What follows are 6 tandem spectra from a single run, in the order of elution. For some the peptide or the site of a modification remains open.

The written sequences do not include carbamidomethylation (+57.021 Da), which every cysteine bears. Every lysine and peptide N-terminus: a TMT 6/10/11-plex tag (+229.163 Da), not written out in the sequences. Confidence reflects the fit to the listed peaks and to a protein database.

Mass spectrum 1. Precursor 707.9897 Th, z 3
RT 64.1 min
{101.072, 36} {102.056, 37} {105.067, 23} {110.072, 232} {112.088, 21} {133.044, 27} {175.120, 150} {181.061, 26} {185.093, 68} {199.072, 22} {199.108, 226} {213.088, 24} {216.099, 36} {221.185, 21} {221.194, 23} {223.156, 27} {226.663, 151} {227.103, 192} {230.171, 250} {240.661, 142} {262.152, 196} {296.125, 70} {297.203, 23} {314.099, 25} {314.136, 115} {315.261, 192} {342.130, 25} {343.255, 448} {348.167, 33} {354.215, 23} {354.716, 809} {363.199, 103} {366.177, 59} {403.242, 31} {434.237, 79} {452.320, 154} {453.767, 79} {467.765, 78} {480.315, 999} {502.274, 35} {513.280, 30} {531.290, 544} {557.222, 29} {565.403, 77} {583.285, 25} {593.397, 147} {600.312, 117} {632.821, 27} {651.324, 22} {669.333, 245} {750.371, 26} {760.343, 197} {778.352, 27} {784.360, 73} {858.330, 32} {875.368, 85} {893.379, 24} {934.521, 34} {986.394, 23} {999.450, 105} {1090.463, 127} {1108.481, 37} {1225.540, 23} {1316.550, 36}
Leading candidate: IHIDPESQDCS[+79.9663]PATSR
Assignment confidence: almost certain
Molecular formula: C81[13C]4H138N24[15N]O34PS; Monoisotopic mass: 2120.9401 Da
Peak annotations: 175.120: y1; 262.152: y2; 363.199: y3; 434.237: y4; 531.290: y5; 343.255: b1; 480.315: b2; 240.661: b2^2; 593.397: b3; 297.203: b3^2; 354.716: b4^2; 403.242: b5^2; 934.521: b6; 467.765: b6^2; 632.821: b9^2; 513.280: y5-H2O; 600.312: y6-H3PO4; 760.343: y7-H3PO4; 875.368: y8-H3PO4; 1090.463: y10-H3PO4; 1316.550: y12-H3PO4; 502.274: b7-H2O^2; 315.261: a1; 452.320: a2; 565.403: a3; 185.093: int. DP-CO; 199.108: int. PE-CO; 213.088: int. DP; 216.099: int. SQ; 227.103: int. PE; 296.125: int. PES-H2O; 314.136: int. PES; 342.130: int. DPE; 366.177: int. HID; 557.222: int. PESQD; 101.072: imm Q; 102.056: imm E; 110.072: imm H; 112.088: imm R-NH3; 133.044: imm C(cam); 230.171: cleaved tag

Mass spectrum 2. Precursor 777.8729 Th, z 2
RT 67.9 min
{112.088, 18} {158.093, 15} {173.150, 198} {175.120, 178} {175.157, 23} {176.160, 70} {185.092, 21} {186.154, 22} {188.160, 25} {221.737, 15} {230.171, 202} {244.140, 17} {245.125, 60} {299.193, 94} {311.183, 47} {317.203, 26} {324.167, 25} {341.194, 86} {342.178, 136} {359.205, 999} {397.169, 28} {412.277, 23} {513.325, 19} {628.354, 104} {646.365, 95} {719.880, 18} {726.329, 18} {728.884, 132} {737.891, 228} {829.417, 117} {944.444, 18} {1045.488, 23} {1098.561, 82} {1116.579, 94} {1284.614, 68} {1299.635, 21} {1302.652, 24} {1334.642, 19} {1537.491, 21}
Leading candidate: S[+79.9663]LTDLNQDPSR
Assignment confidence: almost certain
Molecular formula: C58[13C]4H105N17[15N]O26P; Monoisotopic mass: 1553.7290 Da
Peak annotations: 175.120: y1; 359.205: y3; 829.417: y7; 944.444: y8; 1045.488: y9; 397.169: b1; 726.329: b4; 158.093: y1-NH3; 244.140: y2-H2O; 245.125: y2-NH3; 341.194: y3-H2O; 342.178: y3-NH3; 412.277: b2-H3PO4; 513.325: b3-H3PO4; 628.354: b4-H3PO4; 1098.561: b8-H3PO4; 728.884: precursor-H3PO4^2; 185.092: int. PS; 112.088: imm R-NH3; 230.171: cleaved tag

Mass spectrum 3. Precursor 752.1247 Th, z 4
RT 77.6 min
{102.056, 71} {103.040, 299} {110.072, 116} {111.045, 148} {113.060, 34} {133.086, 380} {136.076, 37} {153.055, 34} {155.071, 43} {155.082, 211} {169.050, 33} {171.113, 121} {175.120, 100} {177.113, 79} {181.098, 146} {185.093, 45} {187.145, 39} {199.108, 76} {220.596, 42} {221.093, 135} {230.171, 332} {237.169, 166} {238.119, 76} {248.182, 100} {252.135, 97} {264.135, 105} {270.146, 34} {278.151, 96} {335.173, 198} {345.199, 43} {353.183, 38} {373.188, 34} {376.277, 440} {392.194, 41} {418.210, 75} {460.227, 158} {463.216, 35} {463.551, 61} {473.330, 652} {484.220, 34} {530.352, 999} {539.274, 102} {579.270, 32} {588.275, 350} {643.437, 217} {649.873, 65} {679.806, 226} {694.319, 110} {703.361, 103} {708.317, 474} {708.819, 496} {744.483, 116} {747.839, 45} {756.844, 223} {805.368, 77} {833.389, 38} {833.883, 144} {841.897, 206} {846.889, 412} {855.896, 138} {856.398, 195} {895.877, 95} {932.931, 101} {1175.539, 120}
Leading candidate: DDERSEVDGGS[+79.9663]GPPTPGPTTTLGPK
Assignment confidence: almost certain
Molecular formula: C118[13C]8H204N31[15N]2O49P; Monoisotopic mass: 3004.4432 Da
Peak annotations: 376.277: y1; 473.330: y2; 237.169: y2^2; 530.352: y3; 643.437: y4; 744.483: y5; 345.199: b1; 460.227: b2; 373.188: b4^2; 1175.539: b8; 588.275: b8^2; 579.270: b8-H2O^2; 679.806: b11-H3PO4^2; 708.317: b12-H3PO4^2; 756.844: b13-H3PO4^2; 805.368: b14-H3PO4^2; 855.896: b15-H3PO4^2; 895.877: b15-H2O^2; 932.931: b17-H3PO4^2; 155.082: int. GP; 171.113: int. LG; 181.098: int. PT-H2O; 199.108: int. PT; 252.135: int. GPP; 353.183: int. GPPT; 102.056: imm E; 230.171: cleaved tag; 708.819: b12-H3PO4^2+i; 856.398: b15-H3PO4^2+i

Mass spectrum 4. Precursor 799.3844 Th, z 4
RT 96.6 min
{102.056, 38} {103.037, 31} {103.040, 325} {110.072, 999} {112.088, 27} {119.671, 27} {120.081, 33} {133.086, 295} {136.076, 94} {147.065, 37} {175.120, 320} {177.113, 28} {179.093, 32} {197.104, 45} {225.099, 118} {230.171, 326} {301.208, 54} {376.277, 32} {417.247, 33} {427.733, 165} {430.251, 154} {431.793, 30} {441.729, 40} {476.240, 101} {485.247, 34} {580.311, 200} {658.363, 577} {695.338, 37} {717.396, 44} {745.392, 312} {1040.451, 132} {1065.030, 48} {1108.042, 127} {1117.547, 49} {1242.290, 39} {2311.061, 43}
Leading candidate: AEIDSHSFGEKNS[+79.9663]TLSEEDYIER
Assignment confidence: about even
Not ruled out: AEIDSHSFGEKNST[+79.9663]LSEEDYIER, less likely; AEIDSHS[+79.9663]FGEKNSTLSEEDYIER, less likely
The site of the modification is ambiguous.
Peak annotations (best match): 175.120: y1; 417.247: y3; 580.311: y4; 695.338: y5; 1040.451: y8; 301.208: b1; 430.251: b2; 658.363: b4; 745.392: b5; 441.729: b6^2; 485.247: b7^2; 1108.042: y17-H3PO4^2; 476.240: b7-H2O^2; 717.396: a5; 197.104: int. SH-CO; 225.099: int. SH; 102.056: imm E; 110.072: imm H; 112.088: imm R-NH3; 120.081: imm F; 136.076: imm Y; 230.171: cleaved tag

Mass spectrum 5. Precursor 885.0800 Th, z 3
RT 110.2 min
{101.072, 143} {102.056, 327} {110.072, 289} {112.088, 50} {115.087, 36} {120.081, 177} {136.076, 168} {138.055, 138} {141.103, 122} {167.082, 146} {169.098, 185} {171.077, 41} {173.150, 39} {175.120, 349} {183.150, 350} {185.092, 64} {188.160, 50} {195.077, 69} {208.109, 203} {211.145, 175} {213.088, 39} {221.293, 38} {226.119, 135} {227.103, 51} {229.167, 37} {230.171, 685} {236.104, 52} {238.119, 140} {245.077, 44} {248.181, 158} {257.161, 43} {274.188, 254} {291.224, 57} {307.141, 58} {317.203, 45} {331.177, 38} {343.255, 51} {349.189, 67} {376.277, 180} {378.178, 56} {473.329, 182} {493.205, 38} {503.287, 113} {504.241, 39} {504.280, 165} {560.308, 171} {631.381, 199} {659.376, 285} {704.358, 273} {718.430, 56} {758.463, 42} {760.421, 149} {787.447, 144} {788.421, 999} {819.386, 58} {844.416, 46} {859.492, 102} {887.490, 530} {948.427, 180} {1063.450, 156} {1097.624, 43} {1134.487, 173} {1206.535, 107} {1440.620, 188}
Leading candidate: LCGVEVPLSS[+79.9663]PAADEDAETEVR
Assignment confidence: more likely than not
Not ruled out: LCGVEVPLS[+79.9663]SPAADEDAETEVR, less likely
The site of the modification is ambiguous.
Peak annotations (best match): 175.120: y1; 274.188: y2; 504.280: y4; 704.358: y6; 819.386: y7; 948.427: y8; 1063.450: y9; 1134.487: y10; 343.255: b1; 503.287: b2; 560.308: b3; 659.376: b4; 788.421: b5; 887.490: b6; 1097.624: b8; 257.161: y2-NH3; 631.381: a4; 760.421: a5; 859.492: a6; 102.056: imm E; 112.088: imm R-NH3; 230.171: cleaved tag

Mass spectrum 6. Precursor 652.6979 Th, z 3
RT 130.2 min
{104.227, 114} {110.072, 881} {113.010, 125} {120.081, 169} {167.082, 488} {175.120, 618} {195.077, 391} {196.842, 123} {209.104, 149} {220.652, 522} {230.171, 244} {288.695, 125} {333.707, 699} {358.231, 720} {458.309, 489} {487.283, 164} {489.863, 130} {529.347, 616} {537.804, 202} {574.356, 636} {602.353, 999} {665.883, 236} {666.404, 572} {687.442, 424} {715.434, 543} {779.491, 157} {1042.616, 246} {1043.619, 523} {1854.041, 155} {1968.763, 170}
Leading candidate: AGPFLTPS[+79.9663]PLHAVALR
Assignment confidence: more likely than not
Not ruled out: AGPFLT[+79.9663]PSPLHAVALR, less likely
The site of the modification is ambiguous.
Peak annotations (best match): 175.120: y1; 458.309: y4; 529.347: y5; 666.404: y6; 333.707: y6^2; 779.491: y7; 358.231: b2; 602.353: b4; 715.434: b5; 1042.616: y10-H3PO4; 574.356: a4; 687.442: a5; 209.104: int. HA; 110.072: imm H; 120.081: imm F; 230.171: cleaved tag

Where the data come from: Taxonomy: Mus musculus. Conditions of this sample: method: TMT labelled, phosphopeptide enrichment, LC-MS/MS. Cleavage enzyme: trypsin. Fragmentation mode: HCD.